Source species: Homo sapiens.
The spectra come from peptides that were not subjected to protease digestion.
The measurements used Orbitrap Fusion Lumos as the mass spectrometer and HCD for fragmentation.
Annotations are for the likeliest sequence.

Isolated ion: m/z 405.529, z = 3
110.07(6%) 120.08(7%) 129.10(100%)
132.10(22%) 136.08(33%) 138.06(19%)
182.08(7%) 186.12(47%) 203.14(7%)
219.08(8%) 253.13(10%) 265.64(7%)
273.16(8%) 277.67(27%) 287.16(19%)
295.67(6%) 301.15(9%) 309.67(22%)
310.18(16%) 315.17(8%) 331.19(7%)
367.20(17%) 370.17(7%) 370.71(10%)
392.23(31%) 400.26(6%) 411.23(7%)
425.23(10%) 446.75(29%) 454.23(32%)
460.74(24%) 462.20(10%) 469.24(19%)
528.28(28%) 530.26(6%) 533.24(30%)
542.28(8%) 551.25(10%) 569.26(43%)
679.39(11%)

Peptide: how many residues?
A total of 11 residues.

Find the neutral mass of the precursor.
That works out to 1213.565 Da: (m/z − 1.00728) × 3.

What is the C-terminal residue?
Y, that is, tyrosine.

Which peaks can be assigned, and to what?
182.08 is y1+; 310.18 is y2+; 367.20 is y3+; 454.23 is y4+; 569.26 is y5+; 219.08 is b2+; 462.20 is b4+; 533.24 is b5+; 551.25 is y5-H2O+; 469.24 is b5-CH4SO+; 273.16 is internal SGK; 315.17 is internal KDA; 136.08 is Y immonium

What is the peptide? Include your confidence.
AM[+15.9949]KDALDSGKY
Estimated probability: 99%

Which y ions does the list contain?
y1, y2, y3, y4 and y5.

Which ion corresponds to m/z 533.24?
Peak m/z 533.24 -> b5+: the first 5 residues (AMKDA), charge 1+.

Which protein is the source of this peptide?
Tyrosine aminotransferase (TAT, P17735), residues 96 to 106.

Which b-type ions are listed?
b2, b4 and b5.